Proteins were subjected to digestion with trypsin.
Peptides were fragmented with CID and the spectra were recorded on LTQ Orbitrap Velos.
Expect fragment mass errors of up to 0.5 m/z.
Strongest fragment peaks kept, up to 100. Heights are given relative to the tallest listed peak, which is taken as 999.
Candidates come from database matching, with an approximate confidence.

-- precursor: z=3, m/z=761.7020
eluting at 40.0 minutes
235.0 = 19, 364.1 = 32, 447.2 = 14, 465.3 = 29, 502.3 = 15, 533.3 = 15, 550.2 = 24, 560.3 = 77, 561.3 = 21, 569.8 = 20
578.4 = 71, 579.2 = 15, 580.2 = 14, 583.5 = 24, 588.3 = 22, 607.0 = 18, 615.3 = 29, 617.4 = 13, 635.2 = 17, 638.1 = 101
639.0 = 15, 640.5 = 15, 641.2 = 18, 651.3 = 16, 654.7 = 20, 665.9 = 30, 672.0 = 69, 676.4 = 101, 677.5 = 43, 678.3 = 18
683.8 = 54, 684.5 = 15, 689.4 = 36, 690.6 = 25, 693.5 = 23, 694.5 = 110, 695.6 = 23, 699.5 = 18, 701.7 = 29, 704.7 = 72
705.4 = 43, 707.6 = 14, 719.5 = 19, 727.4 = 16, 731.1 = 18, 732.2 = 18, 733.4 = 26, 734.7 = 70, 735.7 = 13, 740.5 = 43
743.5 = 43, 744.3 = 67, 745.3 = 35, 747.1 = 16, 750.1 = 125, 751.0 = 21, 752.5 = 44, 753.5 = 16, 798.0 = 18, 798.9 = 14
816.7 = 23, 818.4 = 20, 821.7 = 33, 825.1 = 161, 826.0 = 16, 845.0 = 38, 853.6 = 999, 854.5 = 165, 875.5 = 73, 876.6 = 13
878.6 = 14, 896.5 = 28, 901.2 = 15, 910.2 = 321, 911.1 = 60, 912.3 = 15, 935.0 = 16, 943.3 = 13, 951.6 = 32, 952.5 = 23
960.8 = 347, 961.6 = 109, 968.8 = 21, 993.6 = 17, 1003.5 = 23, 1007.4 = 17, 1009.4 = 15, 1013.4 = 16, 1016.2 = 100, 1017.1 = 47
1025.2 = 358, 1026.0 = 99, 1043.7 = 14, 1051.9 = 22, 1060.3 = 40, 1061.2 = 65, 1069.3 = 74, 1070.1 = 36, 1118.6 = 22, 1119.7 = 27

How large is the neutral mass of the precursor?
Neutral mass = 3 × (m/z − 1.00728) = 2282.084 Da.

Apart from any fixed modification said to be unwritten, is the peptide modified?
Yes, as follows: oxidation on M8.

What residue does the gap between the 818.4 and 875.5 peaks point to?
The gap comes to 57.1. The residue that fits is glycine (G), residue mass 57.0.

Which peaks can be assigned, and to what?
588.3 [y(5)], 689.4 [y(6)], 818.4 [y(7)], 875.5 [y(8)], 1003.5 [y(9)], 1118.6 [y(10)], 638.1 [y(11) 2+], 694.5 [y(12) 2+], 825.1 [y(14) 2+], 853.6 [y(15) 2+], 910.2 [y(16) 2+], 960.8 [y(17) 2+], 1025.2 [y(18) 2+], 364.1 [b(3)], 465.3 [b(4)], 578.4 [b(5)], 896.5 [b(8)], 583.5 [b(10) 2+], 733.4 [b(13) 2+], 1016.2 [y(18)-H2O 2+], 579.2 [b(5) M+1], 876.6 [y(8) M+1]

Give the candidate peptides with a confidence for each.
* YAETLGNM(ox)LRDQGETQEALK: 99%

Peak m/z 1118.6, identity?
The signal at m/z 1118.6 is annotated y(10): the last 10 residues (DQGETQEALK), charge 1+.

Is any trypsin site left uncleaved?
Cleavage was missed after R10, for a total of 1.

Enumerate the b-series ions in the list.
b3, b4, b5, b8, b10 and b13.